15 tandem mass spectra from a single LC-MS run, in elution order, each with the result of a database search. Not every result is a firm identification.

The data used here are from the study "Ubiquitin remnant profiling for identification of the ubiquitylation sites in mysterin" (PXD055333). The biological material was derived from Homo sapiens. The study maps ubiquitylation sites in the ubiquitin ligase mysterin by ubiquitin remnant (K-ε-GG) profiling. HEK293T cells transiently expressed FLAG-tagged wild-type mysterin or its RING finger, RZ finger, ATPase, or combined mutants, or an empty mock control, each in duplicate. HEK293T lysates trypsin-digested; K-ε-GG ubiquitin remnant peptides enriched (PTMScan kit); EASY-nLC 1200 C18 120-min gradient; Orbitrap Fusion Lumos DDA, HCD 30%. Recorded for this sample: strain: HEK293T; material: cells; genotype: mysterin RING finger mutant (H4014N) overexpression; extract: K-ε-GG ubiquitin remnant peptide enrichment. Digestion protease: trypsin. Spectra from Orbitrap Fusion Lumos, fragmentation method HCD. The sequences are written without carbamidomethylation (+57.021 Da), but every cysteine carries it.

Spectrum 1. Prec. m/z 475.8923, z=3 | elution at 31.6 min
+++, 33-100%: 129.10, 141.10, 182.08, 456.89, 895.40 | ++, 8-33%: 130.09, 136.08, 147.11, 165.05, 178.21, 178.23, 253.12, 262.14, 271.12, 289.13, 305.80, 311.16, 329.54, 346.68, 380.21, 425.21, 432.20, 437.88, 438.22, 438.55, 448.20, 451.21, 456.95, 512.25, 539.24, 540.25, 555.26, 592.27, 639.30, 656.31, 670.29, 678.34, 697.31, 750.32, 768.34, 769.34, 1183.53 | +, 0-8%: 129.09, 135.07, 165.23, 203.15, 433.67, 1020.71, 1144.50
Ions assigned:
y1-H2O+ 129.10
y1-NH3+ 130.09
immonium Y 136.08
y1+ 147.11
y2+ 262.14
y3+ 425.21
y7++ 448.20
y8++ 512.25
y4+ 539.24
y9++ 592.27
y5+ 670.29
y7+ 895.40
y9+ 1183.53
Peptide candidates:
#1 K(gg)CKPQMNYDK (confidence 0.90)
#2 KCK(gg)PQMNYDK (confidence 0.10)
Same sequence; the site is what is uncertain.
Share of listed intensity explained: 34% | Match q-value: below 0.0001

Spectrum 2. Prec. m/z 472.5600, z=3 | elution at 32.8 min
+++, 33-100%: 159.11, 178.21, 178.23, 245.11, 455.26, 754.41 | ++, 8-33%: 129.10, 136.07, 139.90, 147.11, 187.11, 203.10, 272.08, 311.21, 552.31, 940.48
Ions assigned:
y1-H2O+ 129.10
immonium Y 136.07
y1+ 147.11
a2+ 159.11
b2+ 187.11
internal-TT 203.10
y3+ 552.31
y5+ 754.41
y7+ 940.48
Peptide candidates:
#1 SVDSSGETTYK(gg)K (confidence 0.90)
Share of listed intensity explained: 47% | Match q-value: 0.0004

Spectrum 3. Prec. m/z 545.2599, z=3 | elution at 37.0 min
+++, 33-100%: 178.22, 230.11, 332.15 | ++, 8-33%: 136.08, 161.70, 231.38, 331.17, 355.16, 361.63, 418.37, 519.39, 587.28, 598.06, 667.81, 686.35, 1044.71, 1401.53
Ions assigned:
immonium Y 136.08
y5+ 587.28
y11++ 667.81
y6+ 686.35
Peptide candidates:
#1 GK(gg)PEQMYVSSEHK (confidence 0.90)
Share of listed intensity explained: 19% | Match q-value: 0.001

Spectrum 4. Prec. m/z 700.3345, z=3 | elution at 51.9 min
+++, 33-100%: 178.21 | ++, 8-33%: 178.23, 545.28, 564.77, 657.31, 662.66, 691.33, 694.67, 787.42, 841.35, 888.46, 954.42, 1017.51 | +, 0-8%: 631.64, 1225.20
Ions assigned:
y6+ 545.28
y10-NH3++ 564.77
parent-NH3+++ 694.67
y7+ 787.42
b7+ 841.35
y8+ 888.46
b8+ 954.42
y9+ 1017.51
Peptide candidates:
#1 TSHWEEAIQETK(gg)GGAANR (confidence 0.90)
Share of listed intensity explained: 41% | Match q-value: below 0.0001

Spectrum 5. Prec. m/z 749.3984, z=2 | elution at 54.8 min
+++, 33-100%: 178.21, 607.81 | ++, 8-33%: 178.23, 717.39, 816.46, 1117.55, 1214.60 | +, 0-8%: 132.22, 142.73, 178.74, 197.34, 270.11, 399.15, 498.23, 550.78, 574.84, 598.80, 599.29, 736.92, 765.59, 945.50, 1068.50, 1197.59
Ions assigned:
internal-PGD 270.11
internal-PGDE 399.15
y10-H2O++ 598.80
y10-NH3++ 599.29
y10++ 607.81
y5+ 717.39
y6+ 816.46
y7+ 945.50
y9+ 1117.55
y10-NH3+ 1197.59
y10+ 1214.60
Peptide candidates:
#1 LGLPGDEVDNK(gg)VK (confidence 0.75)
#2 LGLPGDEVDNKVK(gg) (confidence 0.15)
Same sequence; the site is what is uncertain.

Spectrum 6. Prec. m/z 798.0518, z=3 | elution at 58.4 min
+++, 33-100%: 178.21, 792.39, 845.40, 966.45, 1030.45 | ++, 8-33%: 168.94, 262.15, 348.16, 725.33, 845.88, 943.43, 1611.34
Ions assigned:
y2+ 262.15
b3+ 348.16
y6+ 725.33
parent-NH3+++ 792.39
y16++ 845.40
y8+ 943.43
y17++ 966.45
y9+ 1030.45
Peptide candidates:
#1 AFELK(gg)GHSAAVHSFAFSNDSR (confidence 0.90)
Share of listed intensity explained: 62% | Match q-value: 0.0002

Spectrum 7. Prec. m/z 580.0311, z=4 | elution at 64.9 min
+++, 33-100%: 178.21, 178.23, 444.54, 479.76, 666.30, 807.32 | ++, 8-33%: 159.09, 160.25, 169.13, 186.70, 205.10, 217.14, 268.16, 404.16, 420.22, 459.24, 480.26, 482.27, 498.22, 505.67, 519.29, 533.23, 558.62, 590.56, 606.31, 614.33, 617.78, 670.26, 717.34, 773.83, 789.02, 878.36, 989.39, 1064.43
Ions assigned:
immonium W 159.09
y6++ 404.16
b6++ 420.22
y11+++ 444.54
b3-H2O+ 459.24
y3+ 498.22
b4-H2O+ 606.31
y10++ 617.78
y11++ 666.30
y5+ 670.26
y6+ 807.32
y7+ 878.36
y8+ 1064.43
Peptide candidates:
#1 K(gg)AYFSKFPGIWAHGDYCR (confidence 0.65)
#2 KAYFSK(gg)FPGIWAHGDYCR (confidence 0.25)
Same sequence; the site is what is uncertain.

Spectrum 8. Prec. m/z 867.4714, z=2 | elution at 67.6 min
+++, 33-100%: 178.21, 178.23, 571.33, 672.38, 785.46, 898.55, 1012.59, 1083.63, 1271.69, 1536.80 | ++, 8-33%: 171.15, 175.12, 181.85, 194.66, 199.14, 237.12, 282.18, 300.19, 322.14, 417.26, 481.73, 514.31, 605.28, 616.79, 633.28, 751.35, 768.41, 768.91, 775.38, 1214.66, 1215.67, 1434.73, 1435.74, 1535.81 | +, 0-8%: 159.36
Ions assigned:
a2+ 171.15
y1+ 175.12
b2+ 199.14
b3-H2O+ 282.18
b3+ 300.19
internal-TYG 322.14
y2+ 417.26
y3+ 514.31
y4+ 571.33
y5+ 672.38
y13++ 768.41
y13++ 13C 768.91
y6+ 785.46
y7+ 898.55
y8+ 1012.59
y9+ 1083.63
y10+ 1214.66
y10+ 13C 1215.67
y11+ 1271.69
y12+ 1434.73
y12+ 13C 1435.74
y13+ 1535.81
y13+ 13C 1536.80
Peptide candidates:
#1 VVTYGMANLLTGPK(gg)R (confidence 0.99)
Share of listed intensity explained: 76% | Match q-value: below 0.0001

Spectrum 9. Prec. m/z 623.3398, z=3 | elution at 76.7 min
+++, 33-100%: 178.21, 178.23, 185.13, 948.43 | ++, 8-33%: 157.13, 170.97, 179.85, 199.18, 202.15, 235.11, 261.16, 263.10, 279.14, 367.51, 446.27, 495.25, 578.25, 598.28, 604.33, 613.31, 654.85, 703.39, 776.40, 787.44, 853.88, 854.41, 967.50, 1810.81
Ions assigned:
a2+ 235.11
b2+ 263.10
y11++ 654.85
y8+ 854.41
y9+ 967.50
Peptide candidates:
#1 DFLLAK(gg)VINAENAAHK (confidence 0.90)
Share of listed intensity explained: 15% | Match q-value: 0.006

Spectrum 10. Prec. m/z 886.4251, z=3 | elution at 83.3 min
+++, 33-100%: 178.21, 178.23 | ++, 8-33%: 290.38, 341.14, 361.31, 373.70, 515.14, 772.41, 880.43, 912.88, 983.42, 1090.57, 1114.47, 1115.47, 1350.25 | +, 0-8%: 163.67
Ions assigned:
internal-QPD 341.14
y13++ 772.41
parent-H2O+++ 880.43
b8+ 983.42
y9+ 1090.57
b9+ 1114.47
b9+ 13C 1115.47
Peptide candidates:
#1 (ac)-MERPQPDSMPQDLSEALK(gg)EATK (confidence 0.55)

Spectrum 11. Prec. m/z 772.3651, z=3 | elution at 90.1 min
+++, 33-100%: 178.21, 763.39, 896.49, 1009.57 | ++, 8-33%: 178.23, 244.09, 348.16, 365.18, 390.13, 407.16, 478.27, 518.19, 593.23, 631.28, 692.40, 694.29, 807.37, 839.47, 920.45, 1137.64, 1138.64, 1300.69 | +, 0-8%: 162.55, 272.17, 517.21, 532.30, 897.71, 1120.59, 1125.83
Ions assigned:
y4+ 593.23
y5+ 694.29
y6+ 807.37
y7+ 920.45
Peptide candidates:
#1 FQNCK(gg)DLFDLILTCEER (confidence 0.90)
Share of listed intensity explained: 10% | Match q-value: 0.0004

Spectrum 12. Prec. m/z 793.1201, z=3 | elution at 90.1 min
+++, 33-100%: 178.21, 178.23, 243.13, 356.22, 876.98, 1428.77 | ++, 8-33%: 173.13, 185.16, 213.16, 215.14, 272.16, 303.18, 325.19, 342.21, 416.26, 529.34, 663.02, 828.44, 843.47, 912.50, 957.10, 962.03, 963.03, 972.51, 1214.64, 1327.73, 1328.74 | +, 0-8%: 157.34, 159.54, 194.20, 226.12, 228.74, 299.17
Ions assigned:
internal-LV-CO 185.16
internal-LV 213.16
a2+ 215.14
b2+ 243.13
y2+ 303.18
internal-PAGV 325.19
b3+ 356.22
y3+ 416.26
y4+ 529.34
y14++ 828.44
y7+ 843.47
y15++ 876.98
y16++ 912.50
y17++ 962.03
y8+ 972.51
y9+ 1214.64
y10+ 1327.73
y10+ 13C 1328.74
y11+ 1428.77
Peptide candidates:
#1 IELVVAPAGVTLK(gg)EANEILQR (confidence 0.99)
Share of listed intensity explained: 63% | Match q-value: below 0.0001

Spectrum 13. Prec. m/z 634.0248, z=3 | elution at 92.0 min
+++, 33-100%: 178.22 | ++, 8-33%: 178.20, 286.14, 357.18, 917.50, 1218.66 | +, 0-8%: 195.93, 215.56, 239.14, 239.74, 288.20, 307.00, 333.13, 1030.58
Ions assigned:
b3+ 286.14
b4+ 357.18
y7+ 917.50
y8+ 1030.58
y10+ 1218.66
Peptide candidates:
#1 IGDAIVLGMITQLK(gg)EGK (confidence 0.85)
Share of listed intensity explained: 27% | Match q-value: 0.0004

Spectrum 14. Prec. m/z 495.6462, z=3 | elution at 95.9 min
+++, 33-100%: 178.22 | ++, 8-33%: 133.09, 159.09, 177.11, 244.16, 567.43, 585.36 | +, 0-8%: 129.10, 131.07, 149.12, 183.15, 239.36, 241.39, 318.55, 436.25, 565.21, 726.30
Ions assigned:
y1-H2O+ 129.10
immonium W 159.09
y2+ 244.16
b5+ 567.43
y5+ 585.36
Peptide candidates:
#1 KLLLVFWEIVPK (confidence 0.90)
Share of listed intensity explained: 25% | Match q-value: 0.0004

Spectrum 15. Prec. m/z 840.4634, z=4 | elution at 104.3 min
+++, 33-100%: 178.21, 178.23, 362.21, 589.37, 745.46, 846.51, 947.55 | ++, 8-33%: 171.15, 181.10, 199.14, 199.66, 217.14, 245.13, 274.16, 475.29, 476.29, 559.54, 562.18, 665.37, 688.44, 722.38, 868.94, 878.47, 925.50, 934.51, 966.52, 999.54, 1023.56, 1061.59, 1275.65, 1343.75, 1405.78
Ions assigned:
a2+ 171.15
b2+ 199.14
b3+ 362.21
b4+ 475.29
y4+ 476.29
y5+ 589.37
internal-PPVK(gg)E 665.37
y6+ 688.44
y7+ 745.46
y8+ 846.51
b15-NH3++ 868.94
y9+ 947.55
y19-H2O++ 999.54
b11+ 1343.75
y13+ 1405.78
Peptide candidates:
#1 VVYIFGPPVK(gg)EPPTDVTPTFLTTGVLSTLR (confidence 0.90)
Share of listed intensity explained: 52% | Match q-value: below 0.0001